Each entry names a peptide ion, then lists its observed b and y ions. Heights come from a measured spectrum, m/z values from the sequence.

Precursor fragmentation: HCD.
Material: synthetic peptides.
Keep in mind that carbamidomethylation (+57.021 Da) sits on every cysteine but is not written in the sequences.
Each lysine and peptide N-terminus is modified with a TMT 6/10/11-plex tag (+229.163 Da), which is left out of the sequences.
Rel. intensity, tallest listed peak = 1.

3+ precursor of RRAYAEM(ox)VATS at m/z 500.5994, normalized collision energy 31
  moz = 106.050 ab = 0.18 ion = y1
  moz = 207.098 ab = 0.37 ion = y2
  moz = 488.780 ab = 0.15 ion = b6++
  moz = 562.298 ab = 0.83 ion = b7++
  moz = 611.832 ab = 1.00 ion = b8++
  moz = 647.350 ab = 0.96 ion = b9++
  moz = 697.874 ab = 0.19 ion = b10++

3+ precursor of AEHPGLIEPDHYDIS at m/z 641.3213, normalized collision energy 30
  moz = 106.050 ab = 0.03 ion = y1
  moz = 110.071 ab = 0.16 ion = immonium H
  moz = 219.134 ab = 0.04 ion = y2
  moz = 284.158 ab = 0.09 ion = b3++
  moz = 301.207 ab = 0.03 ion = b1
  moz = 332.684 ab = 0.03 ion = b4++
  moz = 361.195 ab = 0.45 ion = b5++
  moz = 417.737 ab = 0.45 ion = b6++
  moz = 430.250 ab = 0.19 ion = b2
  moz = 474.279 ab = 0.16 ion = b7++
  moz = 538.801 ab = 0.29 ion = b8++
  moz = 567.309 ab = 1.00 ion = b3
  moz = 634.283 ab = 0.04 ion = y5
  moz = 644.840 ab = 0.25 ion = b10++
  moz = 678.328 ab = 0.09 ion = y12++
  moz = 713.370 ab = 0.12 ion = b11++
  moz = 834.467 ab = 0.03 ion = b6
  moz = 846.363 ab = 0.10 ion = y7
  moz = 852.415 ab = 0.08 ion = b13++
  moz = 975.405 ab = 0.04 ion = y8
  moz = 1076.594 ab = 0.03 ion = b8
  moz = 1088.490 ab = 0.04 ion = y9
  moz = 1201.573 ab = 0.01 ion = y10
  moz = 1258.595 ab = 0.01 ion = y11

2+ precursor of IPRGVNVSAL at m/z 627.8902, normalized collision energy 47
  moz = 132.102 ab = 0.30 ion = y1
  moz = 203.139 ab = 0.16 ion = y2
  moz = 290.171 ab = 0.03 ion = y3
  moz = 343.254 ab = 1.00 ion = b1
  moz = 376.753 ab = 0.04 ion = b5++
  moz = 433.774 ab = 0.43 ion = b6++
  moz = 440.307 ab = 0.03 ion = b2
  moz = 483.308 ab = 0.08 ion = b7++
  moz = 526.824 ab = 0.08 ion = b8++
  moz = 562.343 ab = 0.03 ion = b9++
  moz = 653.430 ab = 0.02 ion = b4
  moz = 752.498 ab = 0.02 ion = b5
  moz = 866.541 ab = 0.15 ion = b6
  moz = 912.526 ab = 0.18 ion = y9
  moz = 965.609 ab = 0.01 ion = b7
  moz = 1052.641 ab = 0.02 ion = b8

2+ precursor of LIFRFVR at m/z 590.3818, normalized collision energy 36
  moz = 175.119 ab = 1.00 ion = y1
  moz = 274.187 ab = 0.07 ion = y2
  moz = 343.254 ab = 0.41 ion = b1
  moz = 380.258 ab = 0.12 ion = b4++
  moz = 421.256 ab = 0.13 ion = y3
  moz = 453.792 ab = 0.07 ion = b5++
  moz = 456.338 ab = 0.31 ion = b2
  moz = 603.407 ab = 0.10 ion = b3
  moz = 724.425 ab = 0.10 ion = y5
  moz = 759.508 ab = 0.14 ion = b4
  moz = 837.509 ab = 0.10 ion = y6
  moz = 906.576 ab = 0.11 ion = b5

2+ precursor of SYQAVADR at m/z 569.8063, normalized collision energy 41
  moz = 175.119 ab = 1.00 ion = y1
  moz = 317.202 ab = 0.11 ion = b1
  moz = 361.183 ab = 0.06 ion = y3
  moz = 480.266 ab = 0.16 ion = b2
  moz = 531.289 ab = 0.05 ion = y5
  moz = 608.324 ab = 0.37 ion = b3
  moz = 659.347 ab = 0.05 ion = y6
  moz = 679.361 ab = 0.45 ion = b4
  moz = 778.430 ab = 0.12 ion = b5
  moz = 822.410 ab = 0.07 ion = y7
  moz = 964.494 ab = 0.12 ion = b7

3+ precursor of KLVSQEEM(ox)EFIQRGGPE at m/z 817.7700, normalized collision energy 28
  moz = 245.113 ab = 0.67 ion = y2
  moz = 400.294 ab = 1.00 ion = b3++
  moz = 443.810 ab = 0.33 ion = b4++
  moz = 507.839 ab = 0.67 ion = b5++
  moz = 572.361 ab = 1.00 ion = b6++
  moz = 636.882 ab = 1.00 ion = b7++
  moz = 643.316 ab = 0.33 ion = y6
  moz = 710.400 ab = 0.33 ion = b8++
  moz = 756.400 ab = 0.67 ion = y7
  moz = 774.921 ab = 0.67 ion = b9++
  moz = 848.455 ab = 0.33 ion = b10++
  moz = 903.468 ab = 0.67 ion = y8
  moz = 1032.511 ab = 1.00 ion = y9

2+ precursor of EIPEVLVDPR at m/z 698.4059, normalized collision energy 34
  moz = 175.119 ab = 0.06 ion = y1
  moz = 272.172 ab = 1.00 ion = y2
  moz = 359.213 ab = 0.08 ion = b1
  moz = 472.297 ab = 0.18 ion = b2
  moz = 698.392 ab = 0.43 ion = b4
  moz = 797.461 ab = 0.05 ion = b5
  moz = 910.545 ab = 0.04 ion = b6
  moz = 924.515 ab = 0.03 ion = y8
  moz = 1009.613 ab = 0.02 ion = b7
  moz = 1124.640 ab = 0.31 ion = b8

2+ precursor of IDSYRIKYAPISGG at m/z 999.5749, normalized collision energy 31
  moz = 220.093 ab = 0.05 ion = y3
  moz = 343.254 ab = 0.15 ion = b1
  moz = 430.230 ab = 0.28 ion = y5
  moz = 458.281 ab = 0.31 ion = b2
  moz = 501.267 ab = 0.07 ion = y6
  moz = 667.913 ab = 0.16 ion = b7++
  moz = 749.445 ab = 0.23 ion = b8++
  moz = 770.938 ab = 1.00 ion = y12++
  moz = 784.964 ab = 0.78 ion = b9++
  moz = 828.451 ab = 0.08 ion = y13++
  moz = 833.490 ab = 0.26 ion = b10++
  moz = 864.478 ab = 0.08 ion = b5
  moz = 890.032 ab = 0.79 ion = b11++
  moz = 933.548 ab = 0.37 ion = b12++
  moz = 962.059 ab = 0.18 ion = b13++
  moz = 977.562 ab = 0.07 ion = b6
  moz = 1021.588 ab = 0.06 ion = y8
  moz = 1540.869 ab = 0.18 ion = y12
  moz = 1568.920 ab = 0.13 ion = b9
  moz = 1655.895 ab = 0.05 ion = y13